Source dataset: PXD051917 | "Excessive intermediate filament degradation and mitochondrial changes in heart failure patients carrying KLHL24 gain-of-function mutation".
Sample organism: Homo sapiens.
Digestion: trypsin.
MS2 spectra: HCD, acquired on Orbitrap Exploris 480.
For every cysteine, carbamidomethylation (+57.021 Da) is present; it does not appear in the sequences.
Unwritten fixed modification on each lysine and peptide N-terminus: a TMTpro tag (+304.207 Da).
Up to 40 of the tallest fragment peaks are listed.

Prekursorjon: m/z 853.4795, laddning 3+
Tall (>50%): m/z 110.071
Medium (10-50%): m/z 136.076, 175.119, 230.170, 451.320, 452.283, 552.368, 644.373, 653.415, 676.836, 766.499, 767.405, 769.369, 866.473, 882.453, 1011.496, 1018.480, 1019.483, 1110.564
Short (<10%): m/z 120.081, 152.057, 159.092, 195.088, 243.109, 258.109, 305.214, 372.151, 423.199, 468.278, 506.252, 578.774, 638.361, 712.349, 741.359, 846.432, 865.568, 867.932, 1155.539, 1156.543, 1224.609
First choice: YEDGIEVNQEIVVITTK, confident
Modified residues: only the fixed ones
Calculated monoisotopic mass: 2557.4136 Da
Share of listed intensity explained: 40%
Backbone bonds with an ion: 12 of 16
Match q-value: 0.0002
Protein: H/ACA ribonucleoprotein complex subunit DKC1 (DKC1, O60832)
What each peak is:
m/z 451.320: y(1)
m/z 552.368: y(2)
m/z 653.415: y(3)
m/z 766.499: y(4)
m/z 865.568: y(5)
m/z 468.278: b(1)
m/z 712.349: b(3)
m/z 769.369: b(4)
m/z 882.453: b(5)
m/z 1011.496: b(6)
m/z 1110.564: b(7)
m/z 1224.609: b(8)
m/z 372.151: int NQE
m/z 136.076: Imm-Y
m/z 305.214: intact tag
Probable co-eluting peptide: FWEVISDEHGIDPTGTYHGDSDLQLDR [z=4] - y(1) 175.119, b(2) 638.361, y(5) 644.373, b(3) 767.405, y(7) 846.432, b(4) 866.473, y(9) 1018.480, y(10) 1155.539